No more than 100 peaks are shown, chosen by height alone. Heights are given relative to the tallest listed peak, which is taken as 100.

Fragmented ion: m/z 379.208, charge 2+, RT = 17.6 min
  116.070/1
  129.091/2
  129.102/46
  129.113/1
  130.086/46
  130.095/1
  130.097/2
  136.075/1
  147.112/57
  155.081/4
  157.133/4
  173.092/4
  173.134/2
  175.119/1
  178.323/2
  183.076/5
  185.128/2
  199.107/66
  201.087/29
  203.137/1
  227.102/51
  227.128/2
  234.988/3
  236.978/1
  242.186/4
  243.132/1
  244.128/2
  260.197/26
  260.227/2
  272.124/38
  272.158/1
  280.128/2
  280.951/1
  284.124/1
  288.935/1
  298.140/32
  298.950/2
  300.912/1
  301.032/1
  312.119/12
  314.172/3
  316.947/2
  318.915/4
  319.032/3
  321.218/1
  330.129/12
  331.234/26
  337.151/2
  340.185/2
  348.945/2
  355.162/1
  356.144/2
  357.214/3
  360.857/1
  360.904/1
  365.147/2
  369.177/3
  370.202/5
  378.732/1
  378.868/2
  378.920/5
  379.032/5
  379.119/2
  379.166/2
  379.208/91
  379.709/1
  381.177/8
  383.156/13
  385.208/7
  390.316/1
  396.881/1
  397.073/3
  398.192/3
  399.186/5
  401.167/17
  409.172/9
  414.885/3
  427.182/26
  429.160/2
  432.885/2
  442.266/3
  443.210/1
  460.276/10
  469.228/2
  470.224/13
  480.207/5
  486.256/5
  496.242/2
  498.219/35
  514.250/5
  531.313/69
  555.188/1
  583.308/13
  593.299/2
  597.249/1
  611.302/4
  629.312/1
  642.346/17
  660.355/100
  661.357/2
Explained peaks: 129.10 y1-18, 130.09 y1-17, 147.11 y1, 157.13 int. AI-28, 173.09 int. EA-28, 183.08 int. EA-18, 185.13 int. AI, 199.11 a2, 201.09 int. EA, 227.10 b2, 242.19 y2-18, 260.20 y2, 272.12 int. AEA, 280.13 b3-18, 298.14 b3, 312.12 int. EAE-18, 314.17 int. EAI, 330.13 int. EAE, 331.23 y3, 370.20 precursor-18^2+, 379.21 precursor^2+, 379.71 precursor^2+ isotope, 385.21 int. AEAI, 399.19 a4, 401.17 int. EAEA, 409.17 b4-18, 427.18 b4, 442.27 y4-18, 460.28 y4, 470.22 a5, 480.21 b5-18, 498.22 b5, 531.31 y5, 583.31 a6, 611.30 b6, 642.35 y6-18, 660.36 y6, 661.36 y6 isotope
Proposed peptides: {"PEAEAIK": "weak, 50%", "PEAEALK": "weak, 50%"}
Leucine and isoleucine cannot be told apart here.

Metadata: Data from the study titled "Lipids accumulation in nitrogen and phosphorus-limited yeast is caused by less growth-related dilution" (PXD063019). The study's record names Yarrowia lipolytica and Rhodotorula toruloides. Sample conditions: strain: IFO0880; material: cells; method: label-free data-dependent acquisition, Orbitrap Fusion Lumos. Digestion of the proteins employed trypsin. How were the ions fragmented? By HCD.